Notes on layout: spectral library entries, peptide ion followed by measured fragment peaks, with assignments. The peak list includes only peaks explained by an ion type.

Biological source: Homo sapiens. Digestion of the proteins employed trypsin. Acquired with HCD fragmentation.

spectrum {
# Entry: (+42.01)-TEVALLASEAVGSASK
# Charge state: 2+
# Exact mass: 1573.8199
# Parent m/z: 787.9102
| mass | Height | ion |
| ---: | ---: | ---: |
| 129.1018 | 16 | y1-H2O |
| 130.0854 | 4 | y1-NH3 |
| 147.1117 | 6 | y1 |
| 234.1435 | 6 | y2 |
| 255.0965 | 36 | b2-H2O |
| 344.1800 | 8 | a3 |
| 372.1738 | 64 | b3 |
| 392.2115 | 26 | y4 |
| 425.2019 | 4 | b4-H2O |
| 443.2108 | 100 | b4 |
| 449.2326 | 26 | y5 |
| 548.3007 | 17 | y6 |
| 556.2966 | 50 | b5 |
| 619.3380 | 8 | y7 |
| 669.3745 | 15 | b6 |
| 740.4148 | 7 | b7 |
| 835.4156 | 18 | y9 |
| 906.4487 | 22 | y10 |
}
Certainty: 0.99

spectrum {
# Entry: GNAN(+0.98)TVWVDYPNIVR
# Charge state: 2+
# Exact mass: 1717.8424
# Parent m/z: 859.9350
| mass | Height | ion |
| ---: | ---: | ---: |
| 136.0766 | 25 | immonium Y |
| 159.0927 | 22 | immonium W |
| 172.0727 | 52 | b2 |
| 173.1292 | 12 | internal TV-CO |
| 175.1201 | 39 | y1 |
| 201.1246 | 13 | internal TV |
| 217.0825 | 13 | internal N(+0.98)T |
| 225.0994 | 11 | b3-H2O |
| 243.1110 | 22 | b3 |
| 274.1891 | 17 | y2 |
| 286.1575 | 11 | internal VW |
| 358.1378 | 15 | b4 |
| 441.1761 | 13 | b5-H2O |
| 442.1582 | 14 | b5-NH3 |
| 459.1872 | 20 | b5 |
| 540.2443 | 21 | b6-H2O |
| 541.2326 | 23 | b6-NH3 |
| 558.2540 | 19 | b6 |
| 598.3699 | 53 | y5 |
| 761.4351 | 100 | y6 |
| 876.4625 | 64 | y7 |
| 975.5325 | 51 | y8 |
| 1161.6136 | 79 | y9 |
| 1260.6833 | 15 | y10 |
}
Certainty: 0.99

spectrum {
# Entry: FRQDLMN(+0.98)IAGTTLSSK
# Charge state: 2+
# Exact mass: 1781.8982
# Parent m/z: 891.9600
| mass | Height | ion |
| ---: | ---: | ---: |
| 129.1024 | 56 | y1-H2O |
| 130.0861 | 26 | y1-NH3 |
| 147.1125 | 55 | y1 |
| 234.1453 | 47 | y2 |
| 321.1768 | 84 | y3 |
| 434.2622 | 29 | y4 |
| 535.3087 | 26 | y5 |
| 547.2613 | 54 | b4 |
| 666.3254 | 35 | b12-H2O++ |
| 693.3746 | 36 | y7 |
| 764.4166 | 47 | y8 |
| 877.5010 | 48 | y9 |
| 882.9529 | 74 | precursor-H2O++ |
| 906.4125 | 100 | b7 |
| 1019.4886 | 39 | b8 |
| 1090.5321 | 40 | b9 |
| 1147.5640 | 21 | b10 |
| 1248.6171 | 21 | b11 |
| 1349.6674 | 21 | b12 |
| 1462.7120 | 26 | b13 |
| 1549.7798 | 22 | b14 |
}
Certainty: 0.90